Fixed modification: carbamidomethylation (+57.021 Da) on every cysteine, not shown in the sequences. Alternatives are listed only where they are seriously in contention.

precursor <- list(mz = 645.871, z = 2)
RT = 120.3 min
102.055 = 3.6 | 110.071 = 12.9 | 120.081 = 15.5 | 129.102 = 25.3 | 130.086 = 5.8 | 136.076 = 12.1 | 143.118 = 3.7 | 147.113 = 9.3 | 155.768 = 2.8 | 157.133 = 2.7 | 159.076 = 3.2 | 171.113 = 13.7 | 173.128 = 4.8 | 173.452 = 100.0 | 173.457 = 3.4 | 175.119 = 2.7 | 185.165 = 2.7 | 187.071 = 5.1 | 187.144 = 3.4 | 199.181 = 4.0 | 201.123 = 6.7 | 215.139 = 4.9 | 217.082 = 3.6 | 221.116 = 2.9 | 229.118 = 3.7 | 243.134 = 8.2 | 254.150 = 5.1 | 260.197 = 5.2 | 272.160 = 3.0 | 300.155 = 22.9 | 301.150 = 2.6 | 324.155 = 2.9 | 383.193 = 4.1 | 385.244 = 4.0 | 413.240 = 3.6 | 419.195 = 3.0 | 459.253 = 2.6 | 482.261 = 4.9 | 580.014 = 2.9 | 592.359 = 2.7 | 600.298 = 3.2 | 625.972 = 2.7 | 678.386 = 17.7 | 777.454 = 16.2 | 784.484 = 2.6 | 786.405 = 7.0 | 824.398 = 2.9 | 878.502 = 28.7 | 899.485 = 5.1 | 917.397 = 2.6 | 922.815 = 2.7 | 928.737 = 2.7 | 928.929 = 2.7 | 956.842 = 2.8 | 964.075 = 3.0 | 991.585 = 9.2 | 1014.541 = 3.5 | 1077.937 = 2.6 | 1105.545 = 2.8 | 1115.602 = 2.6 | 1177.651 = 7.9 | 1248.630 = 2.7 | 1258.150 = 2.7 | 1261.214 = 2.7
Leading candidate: LGELTVSMSIIK
Confidence: near certain, 99%
Mods: none; Backbone bonds with an ion: 8 of 11; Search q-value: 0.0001; Protein: Aspartate ammonia-lyase (aspA2, A0AA86E0R0); Residues: 157-168; Order not fixed by the main ion series: S7-I10
Fragment ions:
102.055 = 3.6 imm E | 110.071 = 12.9 none | 120.081 = 15.5 none | 129.102 = 25.3 y1-H2O | 130.086 = 5.8 y1-NH3 | 136.076 = 12.1 none | 143.118 = 3.7 a2 | 147.113 = 9.3 y1 | 155.768 = 2.8 none | 157.133 = 2.7 none | 159.076 = 3.2 none | 171.113 = 13.7 b2 | 173.128 = 4.8 none | 173.452 = 100.0 none | 173.457 = 3.4 none | 175.119 = 2.7 none | 185.165 = 2.7 none | 187.071 = 5.1 none | 187.144 = 3.4 none | 199.181 = 4.0 none | 201.123 = 6.7 none | 215.139 = 4.9 none | 217.082 = 3.6 none | 221.116 = 2.9 none | 229.118 = 3.7 none | 243.134 = 8.2 none | 254.150 = 5.1 none | 260.197 = 5.2 y2 | 272.160 = 3.0 a3 | 300.155 = 22.9 b3 | 301.150 = 2.6 none | 324.155 = 2.9 none | 383.193 = 4.1 none | 385.244 = 4.0 a4 | 413.240 = 3.6 b4 | 419.195 = 3.0 TVSM internal | 459.253 = 2.6 none | 482.261 = 4.9 none | 580.014 = 2.9 none | 592.359 = 2.7 none | 600.298 = 3.2 none | 625.972 = 2.7 none | 678.386 = 17.7 y6 | 777.454 = 16.2 y7 | 784.484 = 2.6 none | 786.405 = 7.0 none | 824.398 = 2.9 none | 878.502 = 28.7 y8 | 899.485 = 5.1 none | 917.397 = 2.6 none | 922.815 = 2.7 none | 928.737 = 2.7 none | 928.929 = 2.7 none | 956.842 = 2.8 none | 964.075 = 3.0 none | 991.585 = 9.2 y9 | 1014.541 = 3.5 none | 1077.937 = 2.6 none | 1105.545 = 2.8 none | 1115.602 = 2.6 none | 1177.651 = 7.9 y11 | 1248.630 = 2.7 none | 1258.150 = 2.7 none | 1261.214 = 2.7 none

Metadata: The study's record names Sulfurospirillum multivorans and Sulfurospirillum cavolei NBRC 109482. Sample details: material: cells; extract: crude extract, short SDS gel cleanup. The enzyme used for digestion was trypsin. Instrument: Orbitrap Fusion (fragmentation by HCD).